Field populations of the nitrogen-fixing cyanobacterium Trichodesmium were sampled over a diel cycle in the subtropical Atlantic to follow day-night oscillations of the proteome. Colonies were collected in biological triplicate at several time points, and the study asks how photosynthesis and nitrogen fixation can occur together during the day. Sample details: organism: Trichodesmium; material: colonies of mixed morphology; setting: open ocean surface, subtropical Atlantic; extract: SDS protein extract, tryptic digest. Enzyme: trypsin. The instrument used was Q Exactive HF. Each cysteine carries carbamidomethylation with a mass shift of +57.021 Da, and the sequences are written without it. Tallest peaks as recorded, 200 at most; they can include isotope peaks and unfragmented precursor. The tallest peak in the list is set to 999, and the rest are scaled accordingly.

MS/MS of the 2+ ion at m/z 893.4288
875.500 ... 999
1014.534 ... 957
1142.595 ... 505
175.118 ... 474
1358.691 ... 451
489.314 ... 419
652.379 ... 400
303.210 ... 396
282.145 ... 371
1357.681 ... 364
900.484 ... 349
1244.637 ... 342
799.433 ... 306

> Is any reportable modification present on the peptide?
The answer is yes: cyclisation to pyroglutamate on the N-terminus and oxidation on M4.

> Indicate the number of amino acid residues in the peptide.
Number of residues: 15.

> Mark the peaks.
1014.534: y8
1142.595: y9
175.118: y1
1358.691: y11 M+1
489.314: y4
652.379: y5
303.210: y2
282.145: b3
1357.681: y11
900.484: y7
799.433: y6

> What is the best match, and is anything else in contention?
[Gln->pyro-Glu]-QAVM[Oxidation]NTQNTFYSVKR
Conf.: 99%